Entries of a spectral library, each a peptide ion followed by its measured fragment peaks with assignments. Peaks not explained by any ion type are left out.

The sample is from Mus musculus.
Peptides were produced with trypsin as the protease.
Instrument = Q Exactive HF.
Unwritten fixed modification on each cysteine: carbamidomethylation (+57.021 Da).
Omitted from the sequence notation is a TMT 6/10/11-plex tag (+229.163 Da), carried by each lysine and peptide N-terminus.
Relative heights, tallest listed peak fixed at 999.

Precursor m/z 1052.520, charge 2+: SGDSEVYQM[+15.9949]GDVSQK
• 136.076  64 "imm. Y"
• 217.082  15 "internal SE"
• 230.171  999 "tag ion"
• 289.208  101 "a1"
• 292.130  18 "internal YQ"
• 316.150  15 "internal SEV"
• 317.203  140 "b1"
• 346.230  17 "a2"
• 374.225  66 "b2"
• 376.276  464 "y1"
• 471.241  13 "b3-H2O"
• 486.324  15 "y2-H2O"
• 487.309  43 "y2-NH3"
• 489.252  837 "b3"
• 504.336  259 "y2"
• 548.289  54 "a4"
• 573.358  44 "y3-H2O"
• 574.343  17 "y3-NH3"
• 576.285  158 "b4"
• 591.368  410 "y3"
• 677.333  339 "a5"
• 687.317  57 "b5-H2O"
• 690.437  426 "y4"
• 705.327  881 "b5"
• 776.401  263 "a6"
• 804.396  515 "b6"
• 805.467  40 "y5"
• 845.456  17 "y6-NH3"
• 862.484  234 "y6"
• 939.465  186 "a7"
• 945.524  266 "y7-CH4SO"
• 967.461  324 "b7"
• 1020.520  379 "precursor-CH4SO^2"
• 1067.518  93 "a8"
• 1073.580  83 "y8-CH4SO"
• 1095.520  230 "b8"
• 1178.560  71 "b9-CH4SO"
• 1235.573  23 "b10-CH4SO"
• 1236.648  183 "y9-CH4SO"
• 1335.709  51 "y10-CH4SO"
• 1350.606  182 "b11-CH4SO"
• 1449.669  18 "b12-CH4SO"
• 1551.784  79 "y12-CH4SO"
• 1723.839  15 "y14-CH4SO"
• 1724.847  18 "y14-CH4SO+i"
Chance of being right: 0.99

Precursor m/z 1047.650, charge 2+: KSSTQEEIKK
• 230.170  999 "tag ion"
• 359.250  11 "y1-NH3"
• 376.276  233 "y1"
• 559.435  122 "a1"
• 587.429  264 "b1"
• 646.467  36 "a2"
• 656.452  13 "b2-H2O"
• 674.462  85 "b2"
• 733.539  245 "y2"
• 754.447  12 "y9^2"
• 761.492  52 "b3"
• 834.548  45 "a4"
• 846.617  161 "y3"
• 860.018  109 "b9^2"
• 862.546  45 "b4"
• 962.602  33 "a5"
• 975.664  102 "y4"
• 990.600  85 "b5"
• 1038.647  137 "precursor-H2O^2"
• 1086.691  20 "y5-H2O"
• 1104.713  52 "y5"
• 1119.643  127 "b6"
• 1214.746  12 "y6-H2O"
• 1220.694  58 "a7"
• 1232.769  43 "y6"
• 1248.688  223 "b7"
• 1361.770  113 "b8"
• 1420.843  64 "y8"
• 1489.873  40 "y9-H2O"
• 1507.878  152 "y9"
• 1719.027  56 "b9"
Chance of being right: 0.90

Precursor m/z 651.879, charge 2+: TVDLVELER
• 102.056  157 "imm. E"
• 112.087  133 "imm. R-NH3"
• 158.093  163 "y1-NH3"
• 175.119  999 "y1"
• 185.165  63 "internal LV-CO"
• 201.124  60 "internal DL-CO"
• 213.160  59 "internal LV"
• 215.140  145 "internal EL-CO"
• 225.124  25 "internal EL-H2O"
• 229.118  134 "internal DL"
• 230.171  926 "tag ion"
• 243.134  106 "internal EL"
• 287.136  120 "y2-NH3"
• 303.224  145 "a1"
• 304.162  70 "y2"
• 328.187  138 "internal VDL"
• 331.218  267 "b1"
• 342.203  90 "internal LVE"
• 400.220  77 "y3-NH3"
• 402.291  35 "a2"
• 417.246  316 "y3"
• 427.255  20 "internal VDLV"
• 430.285  117 "b2"
• 457.229  27 "internal DLVE"
• 529.262  31 "y4-NH3"
• 545.314  956 "b3"
• 630.404  70 "a4"
• 645.358  67 "y5"
• 658.399  738 "b4"
• 729.471  89 "a5"
• 741.417  21 "y6-NH3"
• 757.468  381 "b5"
• 758.442  583 "y6"
• 858.510  59 "a6"
• 873.466  118 "y7"
• 886.510  393 "b6"
• 972.534  98 "y8"
• 999.586  30 "b7"
Chance of being right: 0.99

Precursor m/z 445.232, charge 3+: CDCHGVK
• 110.072  999 "imm. H"
• 133.043  48 "imm. C(cam)"
• 167.093  18 "internal HG-CO"
• 195.088  37 "internal HG"
• 230.171  304 "tag ion"
• 270.102  24 "internal CH-CO"
• 298.098  40 "internal CH"
• 335.217  45 "y4^2"
• 355.119  18 "internal CHG"
• 359.249  14 "y1-NH3"
• 362.205  51 "a1"
• 376.276  331 "y1"
• 390.201  94 "b1"
• 401.663  47 "b4^2"
• 430.174  37 "b5^2"
• 475.345  119 "y2"
• 505.229  509 "b2"
• 532.367  400 "y3"
• 637.265  245 "a3"
• 665.259  217 "b3"
• 669.425  22 "y4"
Chance of being right: 0.99

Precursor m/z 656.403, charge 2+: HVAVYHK
• 110.072  154 "imm. H"
• 136.076  26 "imm. Y"
• 171.114  11 "internal VA"
• 230.171  999 "tag ion"
• 270.182  20 "internal VAV"
• 273.135  26 "internal YH-CO"
• 301.130  40 "internal YH"
• 339.235  213 "a1"
• 367.230  514 "b1"
• 376.276  411 "y1"
• 438.303  67 "a2"
• 466.298  273 "b2"
• 471.237  22 "internal AVYH"
• 509.342  16 "a3"
• 513.336  339 "y2"
• 537.336  367 "b3"
• 608.410  55 "a4"
• 636.405  252 "b4"
• 676.400  288 "y3"
• 771.471  34 "a5"
• 775.468  96 "y4"
• 799.468  100 "b5"
• 846.506  143 "y5"
• 908.534  22 "a6"
• 936.529  27 "b6"
• 945.573  98 "y6"
Chance of being right: 0.99

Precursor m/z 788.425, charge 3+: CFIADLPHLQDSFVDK
• 101.072  77 "imm. Q"
• 110.072  455 "imm. H"
• 120.081  390 "imm. F"
• 230.171  913 "tag ion"
• 348.203  36 "internal LPH"
• 376.276  999 "y1"
• 390.201  86 "b1"
• 491.304  59 "y2"
• 537.271  100 "b2"
• 590.370  44 "y3"
• 650.353  76 "b3"
• 721.395  39 "b4"
• 824.470  51 "y5"
• 836.419  492 "b5"
• 939.500  47 "y6"
• 949.505  158 "b6"
Chance of being right: 0.99